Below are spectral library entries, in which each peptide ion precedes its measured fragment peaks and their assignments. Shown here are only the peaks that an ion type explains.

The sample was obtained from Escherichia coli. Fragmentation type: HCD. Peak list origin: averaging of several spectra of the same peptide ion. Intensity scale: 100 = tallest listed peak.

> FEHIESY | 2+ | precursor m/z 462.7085
    120.081 62 F immonium
    136.076 100 Y immonium
    182.082 75 y1
    249.125 5 a2
    251.104 6 y2-H2O
    269.114 21 y2
    396.167 17 b3-H2O
    414.178 81 b3
    499.267 9 a4
    509.238 4 internal EHIE
    527.262 14 b4
    656.302 9 b5
Confidence in the match: very high